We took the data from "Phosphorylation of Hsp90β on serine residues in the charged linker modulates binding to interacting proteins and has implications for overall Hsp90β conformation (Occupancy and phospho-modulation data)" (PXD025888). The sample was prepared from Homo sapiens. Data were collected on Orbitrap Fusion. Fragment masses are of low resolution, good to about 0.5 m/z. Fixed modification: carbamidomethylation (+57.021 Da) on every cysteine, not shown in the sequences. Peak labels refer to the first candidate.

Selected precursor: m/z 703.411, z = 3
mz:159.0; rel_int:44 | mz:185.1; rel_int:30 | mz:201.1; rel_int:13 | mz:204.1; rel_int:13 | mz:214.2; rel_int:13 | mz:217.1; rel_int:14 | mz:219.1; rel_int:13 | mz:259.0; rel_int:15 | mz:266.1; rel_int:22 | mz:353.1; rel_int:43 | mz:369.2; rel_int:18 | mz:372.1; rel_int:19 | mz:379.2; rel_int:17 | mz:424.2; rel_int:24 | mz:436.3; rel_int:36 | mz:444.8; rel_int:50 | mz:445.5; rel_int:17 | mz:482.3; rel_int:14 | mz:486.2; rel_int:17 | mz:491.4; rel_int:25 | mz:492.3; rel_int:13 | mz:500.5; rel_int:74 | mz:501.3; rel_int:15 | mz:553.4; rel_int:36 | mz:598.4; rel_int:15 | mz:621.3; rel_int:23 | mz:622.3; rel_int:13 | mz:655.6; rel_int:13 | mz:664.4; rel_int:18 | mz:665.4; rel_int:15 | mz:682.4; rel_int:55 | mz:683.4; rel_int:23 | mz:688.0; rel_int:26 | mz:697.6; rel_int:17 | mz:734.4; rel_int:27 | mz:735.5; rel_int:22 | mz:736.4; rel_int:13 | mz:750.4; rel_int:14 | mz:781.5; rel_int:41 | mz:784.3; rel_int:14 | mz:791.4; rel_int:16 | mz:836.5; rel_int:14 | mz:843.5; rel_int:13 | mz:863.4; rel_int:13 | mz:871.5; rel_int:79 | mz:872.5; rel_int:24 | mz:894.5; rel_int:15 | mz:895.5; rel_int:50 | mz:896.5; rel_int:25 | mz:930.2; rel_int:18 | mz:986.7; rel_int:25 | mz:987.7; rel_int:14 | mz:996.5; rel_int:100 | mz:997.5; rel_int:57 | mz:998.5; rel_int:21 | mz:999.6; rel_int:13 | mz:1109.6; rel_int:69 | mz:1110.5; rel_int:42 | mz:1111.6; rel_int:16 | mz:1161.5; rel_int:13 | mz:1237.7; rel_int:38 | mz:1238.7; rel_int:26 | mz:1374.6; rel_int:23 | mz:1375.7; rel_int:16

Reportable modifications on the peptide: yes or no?
Yes, namely a heavy SILAC label on K1 and a heavy SILAC label on R18.

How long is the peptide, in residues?
18 residues in total.

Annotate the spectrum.
185.1: y1, 369.2: y3, 482.3: y4, 553.4: y5, 682.4: y6, 781.5: y7, 895.5: y8, 996.5: y9, 1109.6: y10, 1237.7: y11, 1374.6: y12, 688.0: y12++, 930.2: y16++, 986.7: y17++, 379.2: b3, 621.3: b5, 734.4: b6, 871.5: b7, 436.3: b7++, 500.5: b8++, 598.4: b10-H2O++, 655.6: b11-H2O++, 843.5: a7, 664.4: b11++ or y6-H2O, 697.6: p-H2O+++, 683.4: y6 iso1, 872.5: b7 iso1, 896.5: y8 iso1, 997.5: y9 iso1, 1110.5: y10 iso1, 1238.7: y11 iso1, 1375.7: y12 iso1

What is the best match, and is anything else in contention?
K[Label:13C(6)15N(2)]LEEIIHQITNVEALIAR[Label:13C(6)15N(4)] - near certain, 99%